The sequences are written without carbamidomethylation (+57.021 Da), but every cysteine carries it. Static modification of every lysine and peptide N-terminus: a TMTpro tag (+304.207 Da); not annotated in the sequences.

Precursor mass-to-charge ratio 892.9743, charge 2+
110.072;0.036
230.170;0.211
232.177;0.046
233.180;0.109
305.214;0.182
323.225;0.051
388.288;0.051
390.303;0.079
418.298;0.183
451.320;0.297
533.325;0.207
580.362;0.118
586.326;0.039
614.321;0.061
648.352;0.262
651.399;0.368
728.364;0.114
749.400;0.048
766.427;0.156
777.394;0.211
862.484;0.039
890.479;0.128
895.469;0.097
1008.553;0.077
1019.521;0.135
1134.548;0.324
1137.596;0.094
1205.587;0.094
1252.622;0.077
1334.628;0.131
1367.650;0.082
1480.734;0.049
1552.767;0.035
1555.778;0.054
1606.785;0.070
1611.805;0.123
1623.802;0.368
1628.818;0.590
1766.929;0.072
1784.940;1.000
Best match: LDDELEDAEK
Confidence: very high
Other candidates: n/a
Calculated monoisotopic mass: 1783.9337 Da | Explained intensity: 68% | Cleavages seen: 9 of 9 | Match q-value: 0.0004 | Protein match: 26S proteasome non-ATPase regulatory subunit 6 (PSMD6, A0A9F2R4Z5) | Residues: 84-93 | Organism: Python bivittatus | Measured neutral mass: 1783.934 Da | Stretches of unproven order: none
Matched peaks: whole tag (305.214), a1 (390.303), b1 (418.298), y1 (451.320), b2 (533.325), y2 (580.362), b3 (648.352), y3 (651.399), y4-NH3 (749.400), y4 (766.427), b4 (777.394), a5 (862.484), b5 (890.479), y5 (895.469), y6 (1008.553), b6 (1019.521), b7 (1134.548), y7 (1137.596), b8 (1205.587), y8 (1252.622), b9 (1334.628), y9 (1367.650), p (1784.940)

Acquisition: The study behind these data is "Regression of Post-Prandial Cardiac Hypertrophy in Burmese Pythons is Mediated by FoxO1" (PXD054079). organism=Python bivittatus. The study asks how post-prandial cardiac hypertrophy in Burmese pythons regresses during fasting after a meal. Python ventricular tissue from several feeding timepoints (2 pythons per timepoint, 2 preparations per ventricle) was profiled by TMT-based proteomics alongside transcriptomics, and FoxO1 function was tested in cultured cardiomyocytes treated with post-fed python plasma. The sample: material: heart ventricle tissue; mixed: pooled feeding timepoints (TMT multiplex). The sample was digested using trypsin. Acquired on Q Exactive HF-X. Where isotope peaks gave a fragment's charge, it was converted to its singly charged m/z.